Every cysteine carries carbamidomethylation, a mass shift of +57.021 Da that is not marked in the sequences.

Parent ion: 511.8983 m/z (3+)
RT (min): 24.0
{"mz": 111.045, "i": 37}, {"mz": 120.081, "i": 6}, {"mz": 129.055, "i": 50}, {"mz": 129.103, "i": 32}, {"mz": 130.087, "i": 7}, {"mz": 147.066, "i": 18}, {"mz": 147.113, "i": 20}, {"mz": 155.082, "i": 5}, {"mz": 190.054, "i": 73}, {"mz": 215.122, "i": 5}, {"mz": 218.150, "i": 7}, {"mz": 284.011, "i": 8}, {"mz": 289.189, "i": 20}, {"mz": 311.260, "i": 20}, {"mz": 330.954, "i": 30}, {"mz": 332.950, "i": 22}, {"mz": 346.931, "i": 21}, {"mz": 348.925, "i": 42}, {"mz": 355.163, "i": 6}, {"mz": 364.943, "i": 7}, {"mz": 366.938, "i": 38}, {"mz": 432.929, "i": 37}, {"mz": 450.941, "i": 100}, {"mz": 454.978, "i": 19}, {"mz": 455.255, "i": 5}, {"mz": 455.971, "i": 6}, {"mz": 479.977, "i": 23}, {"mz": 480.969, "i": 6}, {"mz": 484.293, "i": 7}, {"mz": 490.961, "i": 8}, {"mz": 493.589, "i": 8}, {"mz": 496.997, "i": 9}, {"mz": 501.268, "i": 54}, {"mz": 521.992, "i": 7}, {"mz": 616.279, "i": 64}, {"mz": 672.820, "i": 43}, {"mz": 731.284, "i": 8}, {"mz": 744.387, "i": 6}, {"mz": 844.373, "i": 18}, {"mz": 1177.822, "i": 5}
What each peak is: y1-H2O at 129.10; y1-NH3 at 130.09; y1 at 147.11; b1 at 190.05; y2 at 218.15; y3 at 289.19; int. PDAA at 355.16; y5 at 501.27; y12 2+ at 616.28; y13 2+ at 672.82; y7 at 744.39
Match: [+42.0106]-M[+15.9949]LGGDEEKDPDAAK (prob. 99%)
Mods: acetylation on the N-terminus and oxidation on M1
Source protein: Complexin-1 (CPLX1, O14810)
Species: Homo sapiens
Precursor neutral mass: 1532.673 Da
Residues the ladder does not order: G3-E7, K8-D9, P10-D11

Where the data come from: Sample source (organism): Homo sapiens. The enzyme used for digestion was trypsin. Fragment ions were generated by HCD.